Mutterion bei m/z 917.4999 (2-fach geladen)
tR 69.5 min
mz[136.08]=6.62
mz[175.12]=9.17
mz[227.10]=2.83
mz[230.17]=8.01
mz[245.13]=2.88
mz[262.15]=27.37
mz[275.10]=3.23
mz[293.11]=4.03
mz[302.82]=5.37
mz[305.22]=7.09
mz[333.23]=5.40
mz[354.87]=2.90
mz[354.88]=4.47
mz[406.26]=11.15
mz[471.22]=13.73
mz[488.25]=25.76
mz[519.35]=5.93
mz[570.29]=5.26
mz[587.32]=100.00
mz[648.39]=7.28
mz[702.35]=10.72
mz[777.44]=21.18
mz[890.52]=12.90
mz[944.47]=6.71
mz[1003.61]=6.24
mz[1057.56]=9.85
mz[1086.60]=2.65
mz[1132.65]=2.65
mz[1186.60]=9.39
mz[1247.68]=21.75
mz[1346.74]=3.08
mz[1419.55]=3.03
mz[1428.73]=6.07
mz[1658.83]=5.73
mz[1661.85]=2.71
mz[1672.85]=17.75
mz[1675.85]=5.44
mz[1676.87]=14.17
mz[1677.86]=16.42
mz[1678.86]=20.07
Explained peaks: 175.12 = y1, 227.10 = int. PE, 245.13 = y2-NH3, 262.15 = y2, 305.22 = cleaved tag, 406.26 = b1, 471.22 = y4-NH3, 488.25 = y4, 519.35 = b2, 570.29 = y5-NH3, 587.32 = y5, 648.39 = b3, 702.35 = y6, 777.44 = b4, 890.52 = b5, 944.47 = y8, 1003.61 = b6, 1057.56 = y9, 1132.65 = b7, 1186.60 = y10, 1247.68 = b8, 1346.74 = b9, 1428.73 = y12
ID: (+304.21)-TLEEILEDVPESR (prob. 99%)
Mods: a TMTpro tag on the N-terminus
Error: +8.7 ppm
Backbone bonds with an ion: 11 of 12
Species: Mus musculus
Observed mass: 1832.985 Da
Stretches of unproven order: P10-E11

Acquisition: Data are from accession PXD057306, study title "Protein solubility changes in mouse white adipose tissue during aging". Organism: Mus musculus. The sample: run type: fraction series; material: white adipose tissue; fraction: basic pH reverse phase fraction 19. The protease here was trypsin. Instrument: Q Exactive HF (fragmentation by HCD).